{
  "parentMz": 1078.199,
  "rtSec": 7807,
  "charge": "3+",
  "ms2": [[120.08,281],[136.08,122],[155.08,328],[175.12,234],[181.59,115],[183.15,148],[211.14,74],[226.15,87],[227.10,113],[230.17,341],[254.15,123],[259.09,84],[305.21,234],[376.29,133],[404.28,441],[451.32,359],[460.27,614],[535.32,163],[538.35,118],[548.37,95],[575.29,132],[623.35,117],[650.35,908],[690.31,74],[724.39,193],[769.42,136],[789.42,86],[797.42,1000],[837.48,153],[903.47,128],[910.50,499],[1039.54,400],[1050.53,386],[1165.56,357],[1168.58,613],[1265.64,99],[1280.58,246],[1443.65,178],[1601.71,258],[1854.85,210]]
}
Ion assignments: y1 +R 175.12, y3 +WV 460.27, y4 +D 575.29, y6 +TI 789.42, y7 +N 903.47, y8 +F 1050.53, y9 +D 1165.56, y10 +D 1280.58, y11 +Y 1443.65, y13 +GT 1601.71, y16 +PGV 1854.85, b1 +(tmtpro)-V 404.28, b2 +M 535.32, b3 +D 650.35, b4 +F 797.42, b5 +L 910.50, b6 +E 1039.54, b7 +E 1168.58, b8 +P 1265.64, a1 376.29, a4 769.42, int PG 155.08, int PI-CO 183.15, int PI 211.14, int EP 227.10, int PGV 254.15, int EE 259.09, F immonium 120.08, Y immonium 136.08, tag ion 305.21
Proposed peptide: (tmtpro)-VMDFLEEPIPGVGTYDDFNTIDWVR
Estimated confidence: 0.99
Alternatives: -
Modified residues: a TMTpro tag on the N-terminus
Chemical formula: C142[13C]7H219N31[15N]2O45S
Intensity explained: 84%
Cleavages seen: 19 of 24
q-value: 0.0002
Protein match: H(+)/Cl(-) exchange transporter 5 (Clcn5, Q9WVD4)
Location: 70-94
Organism: Mus musculus
Precursor neutral mass: 3231.575 Da
Order not fixed by the main ion series: P10-V12, G13-T14, T20-I21, W23-V24

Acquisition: organism=Mus musculus. Digestion was done with trypsin. Mass spectrometer used: Orbitrap Fusion Lumos.